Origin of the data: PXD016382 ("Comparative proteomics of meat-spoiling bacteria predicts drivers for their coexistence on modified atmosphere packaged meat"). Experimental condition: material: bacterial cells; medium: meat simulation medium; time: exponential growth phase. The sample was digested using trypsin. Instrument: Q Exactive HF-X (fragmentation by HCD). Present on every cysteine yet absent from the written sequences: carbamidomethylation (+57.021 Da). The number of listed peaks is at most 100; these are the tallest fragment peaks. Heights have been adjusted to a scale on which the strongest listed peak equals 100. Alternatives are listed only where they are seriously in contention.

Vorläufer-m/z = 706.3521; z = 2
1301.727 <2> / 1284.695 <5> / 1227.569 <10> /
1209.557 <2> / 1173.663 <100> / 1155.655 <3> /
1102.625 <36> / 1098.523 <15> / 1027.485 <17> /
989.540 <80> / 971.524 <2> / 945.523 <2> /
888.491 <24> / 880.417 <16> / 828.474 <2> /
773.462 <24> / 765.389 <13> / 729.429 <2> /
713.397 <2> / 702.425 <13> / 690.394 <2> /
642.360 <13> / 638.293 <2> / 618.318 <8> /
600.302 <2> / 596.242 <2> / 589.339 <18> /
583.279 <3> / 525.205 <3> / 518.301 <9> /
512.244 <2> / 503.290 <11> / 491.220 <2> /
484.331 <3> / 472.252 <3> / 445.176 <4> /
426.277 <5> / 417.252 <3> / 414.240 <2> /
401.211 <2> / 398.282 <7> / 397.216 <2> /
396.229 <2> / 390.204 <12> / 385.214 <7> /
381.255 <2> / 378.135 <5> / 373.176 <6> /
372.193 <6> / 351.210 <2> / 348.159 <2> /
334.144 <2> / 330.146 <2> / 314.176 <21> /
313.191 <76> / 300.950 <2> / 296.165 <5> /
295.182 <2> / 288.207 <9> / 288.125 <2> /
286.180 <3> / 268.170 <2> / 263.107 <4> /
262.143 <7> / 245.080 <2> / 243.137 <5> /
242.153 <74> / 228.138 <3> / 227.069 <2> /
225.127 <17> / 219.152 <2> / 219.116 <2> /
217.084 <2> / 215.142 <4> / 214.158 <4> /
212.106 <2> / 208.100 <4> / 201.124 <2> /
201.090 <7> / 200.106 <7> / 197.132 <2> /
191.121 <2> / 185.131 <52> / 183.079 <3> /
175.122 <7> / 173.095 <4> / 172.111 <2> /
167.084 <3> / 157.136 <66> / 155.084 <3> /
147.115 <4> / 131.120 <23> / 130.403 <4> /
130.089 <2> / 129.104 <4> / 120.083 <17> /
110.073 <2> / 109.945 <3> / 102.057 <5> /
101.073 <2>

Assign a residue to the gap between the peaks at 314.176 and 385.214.
The separation is 71.038, consistent with alanine (A) at residue mass 71.037.

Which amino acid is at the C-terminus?
It is lysine (K).

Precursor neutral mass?
It is 1410.690 Da, since (m/z − 1.00728) × 2 gives that value.

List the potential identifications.
ALEAFDFDIQDK (high)

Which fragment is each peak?
y1 at 147.115 | y2 at 262.143 | y3 at 390.204 | y4 at 503.290 | y5 at 618.318 | y6 at 765.389 | y7 at 880.417 | y8 at 1027.485 | y9 at 1098.523 | y10 at 1227.569 | b2 at 185.131 | b3 at 314.176 | b4 at 385.214 | y1-H2O at 129.104 | y1-NH3 at 130.089 | y3-H2O at 372.193 | y3-NH3 at 373.176 | y5-H2O at 600.302 | y10-H2O at 1209.557 | b3-H2O at 296.165 | a2 at 157.136 | a3 at 286.180 | AFD internal at 334.144 | EAF internal at 348.159 | DFD internal at 378.135 | DFDI internal at 491.220 | FDFD internal at 525.205 | imm. Q at 101.073 | imm. E at 102.057 | imm. F at 120.083

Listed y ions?
y1, y2, y3, y4, y5, y6, y7, y8, y9 and y10.

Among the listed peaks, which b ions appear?
b2, b3 and b4.